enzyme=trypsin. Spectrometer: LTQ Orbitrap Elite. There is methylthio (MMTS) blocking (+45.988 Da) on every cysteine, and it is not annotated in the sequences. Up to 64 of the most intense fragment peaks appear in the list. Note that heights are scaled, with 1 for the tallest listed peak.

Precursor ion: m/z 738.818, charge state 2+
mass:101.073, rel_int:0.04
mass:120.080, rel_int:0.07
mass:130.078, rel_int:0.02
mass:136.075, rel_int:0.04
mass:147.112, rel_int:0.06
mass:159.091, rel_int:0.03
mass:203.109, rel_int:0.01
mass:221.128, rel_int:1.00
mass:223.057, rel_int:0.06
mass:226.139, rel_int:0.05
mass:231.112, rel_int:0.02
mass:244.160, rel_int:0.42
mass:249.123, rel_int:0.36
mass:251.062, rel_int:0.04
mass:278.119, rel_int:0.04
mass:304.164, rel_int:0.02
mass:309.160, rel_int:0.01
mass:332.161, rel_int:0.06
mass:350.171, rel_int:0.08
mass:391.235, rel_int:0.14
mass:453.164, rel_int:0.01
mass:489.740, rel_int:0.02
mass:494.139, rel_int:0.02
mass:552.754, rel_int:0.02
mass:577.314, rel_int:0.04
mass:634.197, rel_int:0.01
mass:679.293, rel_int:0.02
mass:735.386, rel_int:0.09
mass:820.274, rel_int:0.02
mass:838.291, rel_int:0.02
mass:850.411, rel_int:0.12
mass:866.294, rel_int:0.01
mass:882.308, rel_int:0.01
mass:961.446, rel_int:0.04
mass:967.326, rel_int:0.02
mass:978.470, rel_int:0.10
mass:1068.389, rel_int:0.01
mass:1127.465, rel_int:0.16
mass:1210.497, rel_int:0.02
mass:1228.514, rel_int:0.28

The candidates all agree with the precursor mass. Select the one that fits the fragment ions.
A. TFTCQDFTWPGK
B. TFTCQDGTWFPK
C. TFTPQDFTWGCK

TFTCQDGTWFPK, option B. Matched b and y ion counts: 9 for A, 11 for B and 5 for C.

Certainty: 99%
Matched peaks:
mz,ion
147.112,y1
391.235,y3
577.314,y4
735.386,y6
850.411,y7
978.470,y8
489.740,y8++
1127.465,y9
1228.514,y10
249.123,b2
350.171,b3
961.446,y8-NH3
1210.497,y10-H2O
679.293,y11-H2O++
231.112,b2-H2O
332.161,b3-H2O
882.308,b8-H2O
1068.389,b9-H2O
221.128,a2
494.139,int. TCQD
101.073,imm Q
120.080,imm F
159.091,imm W